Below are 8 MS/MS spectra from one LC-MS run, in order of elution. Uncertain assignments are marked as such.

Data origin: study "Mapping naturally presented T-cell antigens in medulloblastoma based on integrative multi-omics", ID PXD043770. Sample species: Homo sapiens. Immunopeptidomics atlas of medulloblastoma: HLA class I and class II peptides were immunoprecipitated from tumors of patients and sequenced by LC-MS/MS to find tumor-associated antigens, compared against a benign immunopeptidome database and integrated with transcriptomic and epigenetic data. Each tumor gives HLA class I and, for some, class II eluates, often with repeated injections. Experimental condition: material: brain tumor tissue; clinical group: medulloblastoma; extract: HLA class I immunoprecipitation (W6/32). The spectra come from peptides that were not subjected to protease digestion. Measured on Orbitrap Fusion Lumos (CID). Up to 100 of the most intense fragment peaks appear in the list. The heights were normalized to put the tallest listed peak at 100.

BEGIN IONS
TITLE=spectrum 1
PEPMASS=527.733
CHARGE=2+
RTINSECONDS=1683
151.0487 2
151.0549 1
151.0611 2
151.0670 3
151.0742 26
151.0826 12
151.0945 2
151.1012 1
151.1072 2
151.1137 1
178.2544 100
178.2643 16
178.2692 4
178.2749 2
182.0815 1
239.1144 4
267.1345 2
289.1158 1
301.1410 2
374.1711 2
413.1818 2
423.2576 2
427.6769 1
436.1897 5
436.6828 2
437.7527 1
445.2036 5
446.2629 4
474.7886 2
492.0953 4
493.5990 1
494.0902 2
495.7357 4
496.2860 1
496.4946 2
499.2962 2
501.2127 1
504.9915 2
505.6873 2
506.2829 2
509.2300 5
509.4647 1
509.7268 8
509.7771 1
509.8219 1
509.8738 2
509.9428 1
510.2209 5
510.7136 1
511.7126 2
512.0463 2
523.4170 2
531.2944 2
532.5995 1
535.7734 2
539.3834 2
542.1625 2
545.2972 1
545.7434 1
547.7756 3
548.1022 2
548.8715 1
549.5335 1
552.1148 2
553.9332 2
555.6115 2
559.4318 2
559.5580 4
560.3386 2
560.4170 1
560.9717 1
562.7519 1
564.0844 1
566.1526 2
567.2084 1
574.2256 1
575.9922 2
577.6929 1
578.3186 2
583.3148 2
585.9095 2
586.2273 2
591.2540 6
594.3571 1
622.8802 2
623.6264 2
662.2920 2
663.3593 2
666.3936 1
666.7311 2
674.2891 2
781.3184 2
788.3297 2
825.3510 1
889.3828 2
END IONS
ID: THQGSYNTF
Estimated confidence: 0.90
Ion assignments: 436.1897 [b8-H2O++]; 239.1144 [b2]; 788.3297 [b7]; 674.2891 [b6]; 889.3828 [b8]; 267.1345 [y2]; 436.6828 [b8-NH3++]

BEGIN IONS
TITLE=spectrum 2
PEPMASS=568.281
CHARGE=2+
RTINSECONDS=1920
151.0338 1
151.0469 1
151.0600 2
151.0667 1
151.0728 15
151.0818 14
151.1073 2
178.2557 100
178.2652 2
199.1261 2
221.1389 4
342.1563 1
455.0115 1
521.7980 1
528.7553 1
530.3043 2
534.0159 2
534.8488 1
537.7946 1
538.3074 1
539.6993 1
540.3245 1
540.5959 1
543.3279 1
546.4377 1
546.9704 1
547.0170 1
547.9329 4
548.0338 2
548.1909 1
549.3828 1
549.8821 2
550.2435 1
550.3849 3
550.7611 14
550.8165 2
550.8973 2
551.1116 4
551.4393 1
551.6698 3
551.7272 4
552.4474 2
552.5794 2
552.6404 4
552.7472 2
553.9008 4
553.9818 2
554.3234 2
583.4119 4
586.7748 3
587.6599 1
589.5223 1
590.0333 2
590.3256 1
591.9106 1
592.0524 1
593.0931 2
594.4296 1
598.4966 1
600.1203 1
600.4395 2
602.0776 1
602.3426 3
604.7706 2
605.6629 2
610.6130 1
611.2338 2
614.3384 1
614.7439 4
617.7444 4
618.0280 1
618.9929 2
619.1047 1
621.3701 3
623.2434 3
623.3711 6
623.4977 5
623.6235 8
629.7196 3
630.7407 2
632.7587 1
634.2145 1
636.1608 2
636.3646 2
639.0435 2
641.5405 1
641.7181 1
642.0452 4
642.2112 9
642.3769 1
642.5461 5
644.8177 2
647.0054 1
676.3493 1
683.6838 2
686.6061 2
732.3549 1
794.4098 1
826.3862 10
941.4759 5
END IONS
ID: GHFENLQKY
Estimated confidence: 0.80
Ion assignments: 826.3862 [b7]; 941.4759 [y7]; 794.4098 [y6]; 342.1563 [b3]

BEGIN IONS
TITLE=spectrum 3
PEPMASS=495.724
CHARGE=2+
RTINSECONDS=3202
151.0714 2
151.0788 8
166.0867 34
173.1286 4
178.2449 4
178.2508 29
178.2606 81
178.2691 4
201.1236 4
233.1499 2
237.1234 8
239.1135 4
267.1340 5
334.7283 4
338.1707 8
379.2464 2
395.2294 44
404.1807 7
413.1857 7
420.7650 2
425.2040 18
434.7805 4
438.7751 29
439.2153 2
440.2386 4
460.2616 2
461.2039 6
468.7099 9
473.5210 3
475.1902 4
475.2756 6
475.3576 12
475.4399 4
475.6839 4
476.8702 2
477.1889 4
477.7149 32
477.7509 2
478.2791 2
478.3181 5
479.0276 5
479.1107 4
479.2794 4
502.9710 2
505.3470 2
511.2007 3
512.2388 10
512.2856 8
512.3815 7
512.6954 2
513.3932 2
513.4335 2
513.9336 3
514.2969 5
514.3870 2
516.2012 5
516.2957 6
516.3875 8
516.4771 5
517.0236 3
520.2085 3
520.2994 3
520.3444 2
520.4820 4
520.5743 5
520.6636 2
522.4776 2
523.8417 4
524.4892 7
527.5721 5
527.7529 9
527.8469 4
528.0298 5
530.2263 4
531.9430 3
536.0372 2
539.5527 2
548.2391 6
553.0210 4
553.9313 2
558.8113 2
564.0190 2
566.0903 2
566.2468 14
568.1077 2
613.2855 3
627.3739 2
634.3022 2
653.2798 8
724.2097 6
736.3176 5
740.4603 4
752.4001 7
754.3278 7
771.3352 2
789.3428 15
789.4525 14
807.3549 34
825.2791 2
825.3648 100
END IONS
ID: ETFTSSTAF
Estimated confidence: 0.99
Ion assignments: 825.3648 [b8]; 807.3549 [b8-H2O]; 166.0867 [y1]; 425.2040 [y4]; 566.2468 [b5]; 512.2388 [y5]; 338.1707 [y3]; 653.2798 [b6]; 237.1234 [y2]; 754.3278 [b7]; 461.2039 [b4-H2O]; 548.2391 [b5-H2O]; 736.3176 [b7-H2O]; 613.2855 [y6]

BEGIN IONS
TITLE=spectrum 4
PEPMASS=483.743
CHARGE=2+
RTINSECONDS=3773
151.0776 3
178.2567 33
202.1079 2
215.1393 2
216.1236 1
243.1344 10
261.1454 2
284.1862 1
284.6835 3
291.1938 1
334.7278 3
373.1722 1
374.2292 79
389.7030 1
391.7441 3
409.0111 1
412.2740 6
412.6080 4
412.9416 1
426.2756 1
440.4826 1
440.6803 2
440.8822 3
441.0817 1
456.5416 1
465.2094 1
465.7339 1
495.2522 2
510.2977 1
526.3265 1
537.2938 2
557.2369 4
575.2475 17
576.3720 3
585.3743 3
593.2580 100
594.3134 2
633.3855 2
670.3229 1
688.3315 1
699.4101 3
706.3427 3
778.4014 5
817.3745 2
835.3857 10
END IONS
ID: STPSGYLEL
Estimated confidence: 0.99
Ion assignments: 593.2580 [b6]; 374.2292 [y3]; 575.2475 [b6-H2O]; 243.1344 [y2-H2O]; 835.3857 [b8]; 778.4014 [y7]; 706.3427 [b7]; 817.3745 [b8-H2O]; 594.3134 [y5]; 537.2938 [y4]; 261.1454 [y2]; 373.1722 [b4]; 688.3315 [b7-H2O]

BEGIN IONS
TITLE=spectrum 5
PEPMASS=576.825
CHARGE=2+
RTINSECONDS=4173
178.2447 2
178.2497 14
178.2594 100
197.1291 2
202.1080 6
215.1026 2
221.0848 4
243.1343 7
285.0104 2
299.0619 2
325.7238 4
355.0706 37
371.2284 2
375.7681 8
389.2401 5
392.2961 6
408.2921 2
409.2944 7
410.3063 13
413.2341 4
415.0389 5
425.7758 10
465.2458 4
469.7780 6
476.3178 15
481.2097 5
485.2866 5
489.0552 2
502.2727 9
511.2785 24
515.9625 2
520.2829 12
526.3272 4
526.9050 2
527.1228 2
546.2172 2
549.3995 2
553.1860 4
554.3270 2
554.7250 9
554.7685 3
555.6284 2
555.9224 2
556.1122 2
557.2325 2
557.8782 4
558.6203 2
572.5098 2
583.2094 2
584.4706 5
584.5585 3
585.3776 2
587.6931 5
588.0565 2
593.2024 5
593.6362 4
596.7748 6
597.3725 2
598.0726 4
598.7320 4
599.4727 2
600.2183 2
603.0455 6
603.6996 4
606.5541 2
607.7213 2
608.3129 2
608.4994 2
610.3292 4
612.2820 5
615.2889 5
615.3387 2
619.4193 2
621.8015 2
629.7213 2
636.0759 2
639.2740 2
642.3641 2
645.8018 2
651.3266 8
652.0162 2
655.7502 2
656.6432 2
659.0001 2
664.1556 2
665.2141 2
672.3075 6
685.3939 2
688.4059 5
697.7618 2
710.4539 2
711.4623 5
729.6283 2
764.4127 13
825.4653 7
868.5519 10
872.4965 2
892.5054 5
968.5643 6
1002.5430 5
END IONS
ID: DVIHWIKEI
Estimated confidence: 0.99
Ion assignments: 511.2785 [b8++]; 764.4127 [b6]; 502.2727 [b8-H2O++]; 651.3266 [b5]; 825.4653 [y6]; 243.1343 [y2-H2O]; 469.7780 [y7++]; 688.4059 [y5]; 389.2401 [y3]; 892.5054 [b7]; 465.2458 [b4]; 413.2341 [y6++]; 371.2284 [y3-H2O]; 215.1026 [b2]

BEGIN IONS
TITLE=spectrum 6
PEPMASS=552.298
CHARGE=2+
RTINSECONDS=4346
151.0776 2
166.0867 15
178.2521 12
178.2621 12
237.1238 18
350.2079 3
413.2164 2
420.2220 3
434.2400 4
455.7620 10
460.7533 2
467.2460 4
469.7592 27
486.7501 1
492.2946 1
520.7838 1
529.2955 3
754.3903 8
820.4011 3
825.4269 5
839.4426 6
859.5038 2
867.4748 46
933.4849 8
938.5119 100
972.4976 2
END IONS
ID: AVIAHDFLAF
Estimated confidence: 0.99
Ion assignments: 938.5119 [b9]; 867.4748 [b8]; 469.7592 [b9++]; 237.1238 [y2]; 166.0867 [y1]; 754.3903 [b7]; 933.4849 [y8]; 467.2460 [y8++]; 434.2400 [b8++]; 350.2079 [y3]; 820.4011 [y7]; 460.7533 [b9-H2O++]; 492.2946 [b5]

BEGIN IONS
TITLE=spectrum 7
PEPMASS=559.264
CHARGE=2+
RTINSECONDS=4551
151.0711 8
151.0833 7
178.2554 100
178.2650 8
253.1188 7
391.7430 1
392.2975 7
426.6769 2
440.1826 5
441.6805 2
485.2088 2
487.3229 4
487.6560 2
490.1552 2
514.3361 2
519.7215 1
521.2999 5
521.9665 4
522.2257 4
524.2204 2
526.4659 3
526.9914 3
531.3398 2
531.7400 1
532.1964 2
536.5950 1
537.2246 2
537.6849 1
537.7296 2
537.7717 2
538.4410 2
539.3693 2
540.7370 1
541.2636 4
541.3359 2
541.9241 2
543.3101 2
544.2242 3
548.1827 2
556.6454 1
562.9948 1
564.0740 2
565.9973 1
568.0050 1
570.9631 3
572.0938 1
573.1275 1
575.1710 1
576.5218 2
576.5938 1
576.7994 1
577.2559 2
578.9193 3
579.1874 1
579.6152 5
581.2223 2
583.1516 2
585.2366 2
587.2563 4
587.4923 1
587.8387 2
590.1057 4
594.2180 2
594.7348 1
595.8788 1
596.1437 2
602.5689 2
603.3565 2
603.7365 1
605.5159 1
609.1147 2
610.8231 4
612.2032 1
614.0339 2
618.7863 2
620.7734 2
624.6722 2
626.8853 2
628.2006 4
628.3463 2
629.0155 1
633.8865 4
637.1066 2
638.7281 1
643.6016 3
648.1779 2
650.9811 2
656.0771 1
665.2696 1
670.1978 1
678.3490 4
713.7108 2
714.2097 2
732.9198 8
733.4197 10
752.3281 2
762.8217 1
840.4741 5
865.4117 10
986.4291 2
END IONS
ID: FEYPNTISF
Estimated confidence: 0.90
Ion assignments: 865.4117 [b7]; 253.1188 [y2]; 440.1826 [b3]; 678.3490 [y6]; 752.3281 [b6]

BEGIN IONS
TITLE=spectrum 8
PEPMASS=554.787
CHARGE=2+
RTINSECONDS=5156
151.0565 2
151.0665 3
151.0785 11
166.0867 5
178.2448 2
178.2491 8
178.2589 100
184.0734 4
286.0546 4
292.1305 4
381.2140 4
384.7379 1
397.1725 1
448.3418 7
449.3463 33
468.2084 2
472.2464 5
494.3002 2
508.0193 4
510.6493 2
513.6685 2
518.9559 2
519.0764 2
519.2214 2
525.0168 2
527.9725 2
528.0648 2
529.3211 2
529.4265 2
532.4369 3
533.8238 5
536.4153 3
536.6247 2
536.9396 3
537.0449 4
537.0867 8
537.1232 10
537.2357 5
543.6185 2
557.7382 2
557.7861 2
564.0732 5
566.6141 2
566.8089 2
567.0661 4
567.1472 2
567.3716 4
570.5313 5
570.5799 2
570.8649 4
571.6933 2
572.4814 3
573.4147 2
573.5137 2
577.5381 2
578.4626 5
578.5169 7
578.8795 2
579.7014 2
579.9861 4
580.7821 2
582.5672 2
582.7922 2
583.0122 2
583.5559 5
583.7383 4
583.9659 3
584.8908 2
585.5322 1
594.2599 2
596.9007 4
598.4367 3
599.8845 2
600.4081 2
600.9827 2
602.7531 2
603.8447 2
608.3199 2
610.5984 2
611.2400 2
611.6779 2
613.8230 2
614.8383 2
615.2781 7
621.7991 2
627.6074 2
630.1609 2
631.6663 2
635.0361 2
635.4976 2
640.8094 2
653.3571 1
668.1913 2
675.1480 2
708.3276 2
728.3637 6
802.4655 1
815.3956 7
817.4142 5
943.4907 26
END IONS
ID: [-17.0265]-QVADAFLSKF
Estimated confidence: 0.90
Ion assignments: 943.4907 [b9]; 815.3956 [b8]; 615.2781 [b6]; 728.3637 [b7]; 472.2464 [b9++]; 166.0867 [y1]; 381.2140 [y3]; 494.3002 [y4]; 468.2084 [b5]; 397.1725 [b4]